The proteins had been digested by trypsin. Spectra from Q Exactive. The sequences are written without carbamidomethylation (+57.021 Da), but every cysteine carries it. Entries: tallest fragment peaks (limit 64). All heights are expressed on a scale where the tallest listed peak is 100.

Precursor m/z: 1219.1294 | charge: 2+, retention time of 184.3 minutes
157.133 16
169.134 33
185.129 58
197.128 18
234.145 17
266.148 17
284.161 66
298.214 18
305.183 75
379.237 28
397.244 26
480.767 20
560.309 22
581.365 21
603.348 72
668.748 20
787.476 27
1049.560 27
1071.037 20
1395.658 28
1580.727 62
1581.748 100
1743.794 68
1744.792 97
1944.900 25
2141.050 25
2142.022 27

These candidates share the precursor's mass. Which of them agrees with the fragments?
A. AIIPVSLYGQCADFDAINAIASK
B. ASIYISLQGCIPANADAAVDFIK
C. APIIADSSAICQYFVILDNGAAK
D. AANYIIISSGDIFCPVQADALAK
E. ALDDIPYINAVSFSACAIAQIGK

Choice A (AIIPVSLYGQCADFDAINAIASK). Compare the matched b and y ions: 11 for A, 0 for B, 0 for C, 0 for D and 1 for E.

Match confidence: 99%
Assignments: 157.133: a2, 169.134: int PV-CO, 185.129: b2, 197.128: int PV, 234.145: y2, 266.148: int PVS-H2O, 284.161: int PVS, 298.214: b3, 305.183: y3, 397.244: int IPVS, 560.309: int PVSLY, 581.365: b6, 603.348: y6, 787.476: y8, 1049.560: y10, 1395.658: y13, 1580.727: y15, 1743.794: y16, 1744.792: y16 isotope